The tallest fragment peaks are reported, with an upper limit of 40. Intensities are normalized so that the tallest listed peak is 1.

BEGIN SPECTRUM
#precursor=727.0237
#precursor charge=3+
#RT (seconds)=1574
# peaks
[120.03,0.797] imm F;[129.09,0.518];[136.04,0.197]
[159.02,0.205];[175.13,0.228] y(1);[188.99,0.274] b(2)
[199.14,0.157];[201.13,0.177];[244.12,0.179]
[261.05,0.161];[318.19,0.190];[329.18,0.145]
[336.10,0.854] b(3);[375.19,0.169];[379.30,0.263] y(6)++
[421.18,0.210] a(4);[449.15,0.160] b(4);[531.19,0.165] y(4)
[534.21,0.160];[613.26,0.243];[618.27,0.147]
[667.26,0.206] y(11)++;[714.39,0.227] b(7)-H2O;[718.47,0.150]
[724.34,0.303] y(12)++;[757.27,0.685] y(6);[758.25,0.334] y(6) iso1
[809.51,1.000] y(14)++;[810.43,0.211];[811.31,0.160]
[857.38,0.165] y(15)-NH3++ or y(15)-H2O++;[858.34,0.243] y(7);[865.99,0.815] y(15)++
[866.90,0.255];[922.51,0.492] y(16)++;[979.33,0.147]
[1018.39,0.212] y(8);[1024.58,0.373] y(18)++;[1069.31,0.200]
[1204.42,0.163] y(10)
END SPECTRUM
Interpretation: MGFLLGLDKGEC(+57.02)TPENIER, confident, 99%
Modified residues: carbamidomethylation on C12
Chemical formula: C93H151N25O31S2
Calculated monoisotopic mass: 2178.0449 Da
Error: +2.0 ppm
Share of listed intensity explained: 68%
Cleavages seen: 13 of 18
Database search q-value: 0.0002
From protein: Transcription factor Dp (Dp, Q24318)
Protein's organism: Drosophila melanogaster
Observed mass: 2178.049 Da

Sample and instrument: Species listed for the study: Drosophila melanogaster and Homo sapiens. Sample details: strain: S2. Peptides were produced with trypsin as the protease. Mass spectrometer: Orbitrap Fusion. Fragment tolerance: 0.5 m/z.